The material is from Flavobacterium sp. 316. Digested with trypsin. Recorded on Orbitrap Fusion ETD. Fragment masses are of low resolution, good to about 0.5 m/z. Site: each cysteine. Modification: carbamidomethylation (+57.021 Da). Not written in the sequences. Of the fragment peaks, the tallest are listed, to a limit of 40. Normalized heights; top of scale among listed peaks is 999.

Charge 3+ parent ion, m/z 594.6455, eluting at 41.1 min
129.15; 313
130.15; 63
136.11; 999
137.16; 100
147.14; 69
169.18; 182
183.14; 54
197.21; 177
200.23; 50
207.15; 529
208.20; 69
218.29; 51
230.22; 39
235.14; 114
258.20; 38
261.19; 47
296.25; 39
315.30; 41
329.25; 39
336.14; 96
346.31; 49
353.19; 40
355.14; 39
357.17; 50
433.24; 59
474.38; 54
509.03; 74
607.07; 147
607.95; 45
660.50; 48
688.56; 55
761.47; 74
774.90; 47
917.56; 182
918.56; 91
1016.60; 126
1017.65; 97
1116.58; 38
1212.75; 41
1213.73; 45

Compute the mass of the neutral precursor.
1780.915 Da, calculated as (m/z − 1.00728) × 3.

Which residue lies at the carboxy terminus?
Lysine [K].

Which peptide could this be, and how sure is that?
AYGDYPVVGVTWKQAK
Estimated confidence: 99%

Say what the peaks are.
129.15 = y1-H2O, 136.11 = immonium Y, 147.14 = y1, 200.23 = y2-H2O, 207.15 = a2, 218.29 = y2, 235.14 = b2, 329.25 = y3-NH3, 346.31 = y3, 433.24 = b8(2+), 474.38 = y4, 509.03 = y9(2+), 607.07 = y11(2+), 660.50 = y5, 688.56 = y12(2+), 761.47 = y6, 917.56 = y8, 918.56 = y8+i, 1016.60 = y9, 1017.65 = y9+i, 1212.75 = y11